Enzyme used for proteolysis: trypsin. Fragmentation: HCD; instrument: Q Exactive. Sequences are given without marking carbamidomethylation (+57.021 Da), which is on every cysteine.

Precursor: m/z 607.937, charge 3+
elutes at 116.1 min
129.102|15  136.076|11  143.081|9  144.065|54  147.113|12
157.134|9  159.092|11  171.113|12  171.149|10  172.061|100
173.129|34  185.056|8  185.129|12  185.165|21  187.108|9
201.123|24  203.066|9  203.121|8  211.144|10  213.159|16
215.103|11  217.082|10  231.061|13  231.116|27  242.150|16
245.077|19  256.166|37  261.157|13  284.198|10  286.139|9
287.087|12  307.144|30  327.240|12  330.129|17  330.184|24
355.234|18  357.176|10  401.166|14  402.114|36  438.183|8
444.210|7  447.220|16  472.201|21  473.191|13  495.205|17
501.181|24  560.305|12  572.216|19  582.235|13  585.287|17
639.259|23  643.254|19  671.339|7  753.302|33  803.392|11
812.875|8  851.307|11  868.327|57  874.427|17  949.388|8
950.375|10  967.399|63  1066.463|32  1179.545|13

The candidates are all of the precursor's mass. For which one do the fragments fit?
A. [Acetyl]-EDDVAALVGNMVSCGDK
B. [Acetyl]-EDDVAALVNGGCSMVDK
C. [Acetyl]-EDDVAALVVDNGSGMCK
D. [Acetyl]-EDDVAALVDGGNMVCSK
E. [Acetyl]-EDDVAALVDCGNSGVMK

It's C: [Acetyl]-EDDVAALVVDNGSGMCK. Totals of matched b and y ions: 10 for A, 10 for B, 17 for C, 10 for D and 10 for E.

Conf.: 99%
Peak annotations: 129.102 [y(1)-H2O]; 143.081 [internal-AA]; 144.065 [a(1)]; 147.113 [y(1)]; 157.134 [internal-AL-CO]; 171.113 [internal-VA]; 172.061 [b(1)]; 185.129 [internal-AL]; 185.165 [internal-LV-CO]; 187.108 [internal-DV-CO]; 203.066 [internal-DD-CO]; 213.159 [internal-LV]; 215.103 [internal-DV]; 231.061 [internal-DD]; 242.150 [internal-VAA]; 256.166 [internal-AAL]; 284.198 [internal-ALV]; 286.139 [internal-DVA]; 287.087 [b(2)]; 307.144 [y(2)]; 330.129 [internal-DDV]; 355.234 [internal-VAAL]; 357.176 [internal-DVAA]; 401.166 [internal-DDVA]; 402.114 [b(3)]; 438.183 [y(3)]; 473.191 [a(4)]; 495.205 [y(4)]; 501.181 [b(4)]; 572.216 [b(5)]; 582.235 [y(5)]; 639.259 [y(6)]; 643.254 [b(6)]; 753.302 [y(7)]; 851.307 [y(8)-NH3]; 868.327 [y(8)]; 949.388 [y(9)-H2O]; 950.375 [y(9)-NH3]; 967.399 [y(9)]; 1066.463 [y(10)]; 1179.545 [y(11)]